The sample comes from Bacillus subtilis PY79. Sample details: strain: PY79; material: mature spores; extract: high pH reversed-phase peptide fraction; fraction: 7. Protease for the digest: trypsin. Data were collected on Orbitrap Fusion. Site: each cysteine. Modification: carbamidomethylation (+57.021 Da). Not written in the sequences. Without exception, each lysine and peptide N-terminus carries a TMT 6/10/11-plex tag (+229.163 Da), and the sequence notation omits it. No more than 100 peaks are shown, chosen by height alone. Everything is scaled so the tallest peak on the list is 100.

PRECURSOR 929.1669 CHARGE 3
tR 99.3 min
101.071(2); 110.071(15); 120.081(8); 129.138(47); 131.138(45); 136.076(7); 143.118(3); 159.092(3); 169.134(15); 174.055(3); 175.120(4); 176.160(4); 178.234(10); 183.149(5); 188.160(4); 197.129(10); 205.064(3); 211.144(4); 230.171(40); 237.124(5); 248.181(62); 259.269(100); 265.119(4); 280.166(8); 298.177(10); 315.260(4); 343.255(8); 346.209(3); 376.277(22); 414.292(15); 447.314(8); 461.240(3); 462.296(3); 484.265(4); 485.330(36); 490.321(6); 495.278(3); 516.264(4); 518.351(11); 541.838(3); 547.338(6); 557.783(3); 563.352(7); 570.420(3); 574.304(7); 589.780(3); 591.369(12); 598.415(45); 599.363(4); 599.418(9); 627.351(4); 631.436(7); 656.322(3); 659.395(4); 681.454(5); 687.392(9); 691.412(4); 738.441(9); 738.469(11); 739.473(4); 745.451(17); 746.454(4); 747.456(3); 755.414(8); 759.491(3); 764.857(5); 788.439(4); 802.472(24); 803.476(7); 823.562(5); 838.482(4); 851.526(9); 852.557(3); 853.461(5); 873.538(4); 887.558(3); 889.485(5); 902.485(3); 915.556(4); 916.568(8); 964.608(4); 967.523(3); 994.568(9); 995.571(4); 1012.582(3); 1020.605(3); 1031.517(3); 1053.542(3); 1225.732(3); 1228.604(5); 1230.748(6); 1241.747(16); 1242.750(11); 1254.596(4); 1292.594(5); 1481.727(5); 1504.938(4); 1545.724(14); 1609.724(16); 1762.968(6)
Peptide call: M[Oxidation]LHQFEM[Oxidation]NTTDVLLLFTNK
Match confidence: 0.90
Other possibilities: none
Modifications: oxidation on M1 and oxidation on M7; Elemental formula: C119[13C]8H203N27[15N]2O36S2; Precursor error: +6.9 ppm; Explained intensity: 32%; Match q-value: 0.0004; Protein: DNA topoisomerase 4 subunit A (parC, Q45066); Precursor neutral mass: 2784.479 Da
Annotated peaks:
ion	m/z
reporter	129.138
reporter	131.138
cleaved tag	230.171
y1	376.277
b11	1609.724
Imm-H	110.071
b11-CH4SO	1545.724
y3	591.369
y4	738.441
y5	851.526
b4	755.414
Imm-F	120.081
b3-CH4SO	563.352
y2	490.321
b8	1292.594
b8-CH4SO	1228.604
y6	964.608
a3	599.363
b6(2+)	516.264
b3	627.351
b4-CH4SO	691.412
b5-CH4SO	838.482
b6	1031.517
b5	902.485
b7(2+)	589.780
b6-CH4SO	967.523
a2	462.296
Imm-Q	101.071